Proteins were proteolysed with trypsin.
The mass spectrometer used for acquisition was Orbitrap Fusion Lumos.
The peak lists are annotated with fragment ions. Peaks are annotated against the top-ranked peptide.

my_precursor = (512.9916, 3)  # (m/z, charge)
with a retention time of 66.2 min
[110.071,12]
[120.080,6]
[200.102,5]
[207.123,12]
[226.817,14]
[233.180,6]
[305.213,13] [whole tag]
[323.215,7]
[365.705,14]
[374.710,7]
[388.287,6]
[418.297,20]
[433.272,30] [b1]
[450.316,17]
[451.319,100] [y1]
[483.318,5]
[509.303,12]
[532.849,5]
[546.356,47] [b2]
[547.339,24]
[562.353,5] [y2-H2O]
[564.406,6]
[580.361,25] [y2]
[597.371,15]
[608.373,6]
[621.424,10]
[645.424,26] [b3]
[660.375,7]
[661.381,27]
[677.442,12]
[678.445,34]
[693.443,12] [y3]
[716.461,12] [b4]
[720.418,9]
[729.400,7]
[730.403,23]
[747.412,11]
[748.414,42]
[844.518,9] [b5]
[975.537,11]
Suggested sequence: (tmtpro)-QLVAQLEK(tmtpro)
Probability: 0.99
Elemental formula: C57[13C]14H123N13[15N]4O19 | Calculated monoisotopic mass: 1535.9532 Da | Precursor error: -0.2 ppm | Matched intensity: 42% | Order not fixed by the main ion series: none
Further peaks fit a co-eluting peptide: (tmtpro)-LENSLGGIK(tmtpro), 3+, precursor 513.65. Ions: 547.34 is b2, 564.41 is y2, 621.42 is y3, 661.38 is b3, 678.45 is y4, 748.41 is b4, 975.54 is b7